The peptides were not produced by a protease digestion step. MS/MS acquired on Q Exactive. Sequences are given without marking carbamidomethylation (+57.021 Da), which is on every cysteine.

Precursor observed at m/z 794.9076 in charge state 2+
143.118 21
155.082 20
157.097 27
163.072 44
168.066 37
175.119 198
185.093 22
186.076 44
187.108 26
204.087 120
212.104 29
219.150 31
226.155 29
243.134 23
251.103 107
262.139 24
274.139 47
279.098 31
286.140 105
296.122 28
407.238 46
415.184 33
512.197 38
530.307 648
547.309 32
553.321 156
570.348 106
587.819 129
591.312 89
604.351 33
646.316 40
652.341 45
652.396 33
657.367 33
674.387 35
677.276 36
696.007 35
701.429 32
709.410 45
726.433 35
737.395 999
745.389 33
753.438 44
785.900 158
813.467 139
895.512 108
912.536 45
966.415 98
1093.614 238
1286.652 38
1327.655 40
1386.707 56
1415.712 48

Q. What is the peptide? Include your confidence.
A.
- DGIEDFVSGVPRAAR: 99%

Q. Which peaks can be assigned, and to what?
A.
y1: 175.119
y5: 570.348
y7: 726.433
y8: 813.467
y8++: 407.238
y9: 912.536
y10++: 530.307
y11++: 587.819
y12++: 652.341
y14++: 737.395
b3: 286.140
b4: 415.184
b6: 677.276
y5-NH3: 553.321
y6-NH3: 652.396
y7-NH3: 709.410
y9-NH3: 895.512
y12-NH3: 1286.652
b5-H2O: 512.197
parent-H2O++: 785.900
int GV: 157.097
int VS: 187.108
int IE: 243.134

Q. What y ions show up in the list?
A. y1, y5, y7, y8, y9, y10, y11, y12 and y14.

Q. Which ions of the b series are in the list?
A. b3, b4 and b6.

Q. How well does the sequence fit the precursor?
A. The computed m/z is 794.9075; the error is therefore +0.1 ppm.

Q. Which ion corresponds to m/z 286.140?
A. For m/z 286.140, the assignment is b3: the first 3 residues (DGI), charge 1+.